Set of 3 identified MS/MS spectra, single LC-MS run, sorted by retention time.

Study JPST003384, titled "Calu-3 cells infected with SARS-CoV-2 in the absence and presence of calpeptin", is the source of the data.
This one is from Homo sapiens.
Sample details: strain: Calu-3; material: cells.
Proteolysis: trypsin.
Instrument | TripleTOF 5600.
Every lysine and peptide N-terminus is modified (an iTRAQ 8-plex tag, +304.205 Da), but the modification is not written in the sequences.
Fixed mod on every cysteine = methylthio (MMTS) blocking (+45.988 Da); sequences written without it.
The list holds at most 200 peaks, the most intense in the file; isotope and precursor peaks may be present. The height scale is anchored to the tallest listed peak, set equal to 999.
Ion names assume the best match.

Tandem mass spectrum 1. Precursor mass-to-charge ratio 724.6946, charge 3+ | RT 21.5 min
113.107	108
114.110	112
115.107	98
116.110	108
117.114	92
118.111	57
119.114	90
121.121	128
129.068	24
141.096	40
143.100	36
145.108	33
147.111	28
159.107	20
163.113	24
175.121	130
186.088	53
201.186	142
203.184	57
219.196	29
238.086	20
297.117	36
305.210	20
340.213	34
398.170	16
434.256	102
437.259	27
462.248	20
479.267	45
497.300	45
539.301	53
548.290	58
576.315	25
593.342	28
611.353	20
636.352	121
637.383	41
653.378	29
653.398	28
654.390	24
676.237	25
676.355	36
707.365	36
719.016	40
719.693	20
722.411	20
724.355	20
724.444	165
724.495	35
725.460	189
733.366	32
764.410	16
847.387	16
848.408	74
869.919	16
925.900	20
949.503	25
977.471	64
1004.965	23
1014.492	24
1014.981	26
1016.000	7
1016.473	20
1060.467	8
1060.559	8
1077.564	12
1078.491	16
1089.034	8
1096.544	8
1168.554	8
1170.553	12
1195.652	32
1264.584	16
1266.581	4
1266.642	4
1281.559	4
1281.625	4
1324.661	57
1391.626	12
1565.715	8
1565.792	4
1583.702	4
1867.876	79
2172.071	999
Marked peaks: 175.121 [y1]; 653.378 [y5]; 1195.652 [y10]; 1324.661 [y11]; 869.919 [y15^2]; 434.256 [b1]; 548.290 [b2]; 676.355 [b3]; 733.366 [b4]; 848.408 [b5]; 1078.491 [b7]; 1391.626 [b10]; 539.301 [y4-NH3]; 636.352 [y5-NH3]; 764.410 [y6-NH3]; 949.503 [y8-NH3]; 1077.564 [y9-NH3]; 1060.467 [b7-H2O]; 719.016 [p-NH3^3]; 2172.071 [p]; 305.210 [tag ion]; 113.107 [tag reporter]; 114.110 [tag reporter]; 115.107 [tag reporter]; 116.110 [tag reporter]; 117.114 [tag reporter]; 118.111 [tag reporter]; 119.114 [tag reporter]; 121.121 [tag reporter]
First choice: ENQGDETQGQQPPQRR (confident)
Cleavages seen: 10 of 15

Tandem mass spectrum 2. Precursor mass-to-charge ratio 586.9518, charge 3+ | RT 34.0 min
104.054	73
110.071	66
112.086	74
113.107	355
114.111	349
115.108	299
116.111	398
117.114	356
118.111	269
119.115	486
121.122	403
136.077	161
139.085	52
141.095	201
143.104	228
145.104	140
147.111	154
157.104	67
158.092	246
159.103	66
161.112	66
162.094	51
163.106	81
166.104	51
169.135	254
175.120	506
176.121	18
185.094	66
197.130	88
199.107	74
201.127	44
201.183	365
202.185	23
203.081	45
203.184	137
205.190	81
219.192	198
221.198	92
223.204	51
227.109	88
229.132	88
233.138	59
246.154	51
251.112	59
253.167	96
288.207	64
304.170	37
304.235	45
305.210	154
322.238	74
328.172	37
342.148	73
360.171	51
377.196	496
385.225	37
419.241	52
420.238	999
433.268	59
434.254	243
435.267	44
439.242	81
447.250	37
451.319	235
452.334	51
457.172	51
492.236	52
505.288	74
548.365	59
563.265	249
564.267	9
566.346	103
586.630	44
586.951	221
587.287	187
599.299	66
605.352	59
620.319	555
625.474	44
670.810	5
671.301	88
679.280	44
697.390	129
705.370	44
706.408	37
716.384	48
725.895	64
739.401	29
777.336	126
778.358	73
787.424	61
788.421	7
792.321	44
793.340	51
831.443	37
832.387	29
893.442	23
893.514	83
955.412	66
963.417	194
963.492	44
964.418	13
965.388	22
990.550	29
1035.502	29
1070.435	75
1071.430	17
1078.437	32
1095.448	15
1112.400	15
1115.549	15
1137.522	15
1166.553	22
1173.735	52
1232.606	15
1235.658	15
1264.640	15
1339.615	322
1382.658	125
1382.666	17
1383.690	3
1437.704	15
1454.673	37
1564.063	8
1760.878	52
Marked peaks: 175.120 [y1]; 246.154 [y2]; 377.196 [y3]; 492.236 [y4]; 563.265 [y5]; 792.321 [y7]; 955.412 [y8]; 1070.435 [y9]; 1339.615 [y11]; 420.238 [b1]; 1382.658 [b9]; 158.092 [y1-NH3]; 229.132 [y2-NH3]; 360.171 [y3-NH3]; 787.424 [b4-NH3]; 586.951 [p^3]; 104.054 [Imm-M]; 112.086 [Imm-R-NH3]; 136.077 [Imm-Y]; 113.107 [tag reporter]; 114.111 [tag reporter]; 115.108 [tag reporter]; 116.111 [tag reporter]; 117.114 [tag reporter]; 118.111 [tag reporter]; 119.115 [tag reporter]; 121.122 [tag reporter]; 176.121 [y1 iso1]; 564.267 [y5 iso1]; 587.287 [p^3 iso1]; 788.421 [b4-NH3 iso1]; 1071.430 [y9 iso1]
First choice: DIRDYNDADMAR (confident)
Cleavages seen: 9 of 11

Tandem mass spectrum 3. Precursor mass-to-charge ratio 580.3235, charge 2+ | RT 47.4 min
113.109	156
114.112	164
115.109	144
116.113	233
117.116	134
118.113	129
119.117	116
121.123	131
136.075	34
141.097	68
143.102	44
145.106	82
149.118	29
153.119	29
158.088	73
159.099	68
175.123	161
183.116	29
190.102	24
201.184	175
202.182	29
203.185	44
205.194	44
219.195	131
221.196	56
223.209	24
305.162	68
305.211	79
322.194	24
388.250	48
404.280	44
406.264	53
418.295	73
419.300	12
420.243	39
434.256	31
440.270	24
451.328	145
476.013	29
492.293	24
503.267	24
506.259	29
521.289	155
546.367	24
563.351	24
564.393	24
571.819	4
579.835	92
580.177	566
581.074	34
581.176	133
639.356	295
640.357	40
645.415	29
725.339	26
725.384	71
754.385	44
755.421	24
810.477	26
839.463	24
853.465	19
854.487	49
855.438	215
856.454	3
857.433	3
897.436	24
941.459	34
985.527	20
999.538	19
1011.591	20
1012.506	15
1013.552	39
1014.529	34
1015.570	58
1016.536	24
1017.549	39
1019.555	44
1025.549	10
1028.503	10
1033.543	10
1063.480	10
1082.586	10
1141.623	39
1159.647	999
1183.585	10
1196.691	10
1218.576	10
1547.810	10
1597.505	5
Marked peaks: 322.194 [y2]; 492.293 [y4]; 639.356 [y5]; 754.385 [y6]; 406.264 [b1]; 521.289 [b2]; 725.384 [b4]; 985.527 [b6]; 305.162 [y2-NH3]; 503.267 [b2-H2O]; 571.819 [p-NH3^2]; 1159.647 [p]; 305.211 [tag ion]; 113.109 [tag reporter]; 114.112 [tag reporter]; 115.109 [tag reporter]; 116.113 [tag reporter]; 117.116 [tag reporter]; 118.113 [tag reporter]; 119.117 [tag reporter]; 640.357 [y5 iso1]
First choice: TDFGIFR (confident)
Cleavages seen: 6 of 6